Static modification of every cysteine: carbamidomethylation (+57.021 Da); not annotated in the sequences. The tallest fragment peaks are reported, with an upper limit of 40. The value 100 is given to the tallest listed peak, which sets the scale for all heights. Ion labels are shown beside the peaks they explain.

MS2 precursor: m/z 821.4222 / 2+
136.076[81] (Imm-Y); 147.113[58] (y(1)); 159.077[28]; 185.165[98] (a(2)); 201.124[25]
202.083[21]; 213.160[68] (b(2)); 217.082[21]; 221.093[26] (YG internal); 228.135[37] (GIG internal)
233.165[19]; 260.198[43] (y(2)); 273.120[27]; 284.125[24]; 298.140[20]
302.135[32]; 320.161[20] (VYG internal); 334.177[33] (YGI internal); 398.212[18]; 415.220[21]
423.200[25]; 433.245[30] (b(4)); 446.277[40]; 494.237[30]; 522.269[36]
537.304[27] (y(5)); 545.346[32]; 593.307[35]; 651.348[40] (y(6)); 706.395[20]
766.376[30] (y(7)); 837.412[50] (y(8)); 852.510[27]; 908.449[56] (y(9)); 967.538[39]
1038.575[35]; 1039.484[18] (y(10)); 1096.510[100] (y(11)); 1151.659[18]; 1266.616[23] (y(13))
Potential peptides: {"IVYGIGMAADNGGYIK": 0.99}
Elemental formula: C74H116N18O22S
Monoisotopic mass: 1640.8232 Da
Precursor error: +4.0 ppm
Share of listed intensity explained: 59%
Bonds covered: 12 of 15
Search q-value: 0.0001
Protein: Outer membrane autotransporter barrel domain protein (HMPREF0397_0489, D5RBA4)
Species: Fusobacterium nucleatum
Stretches of unproven order: I1-V2, G12-Y14

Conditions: Taxonomy: Fusobacterium nucleatum subsp. nucleatum ATCC 23726. Conditions of this sample: strain: ATCC 23726; material: cells; genome: NZ_CP028109.1. Digested with trypsin. Spectra were recorded on Orbitrap Fusion using HCD fragmentation.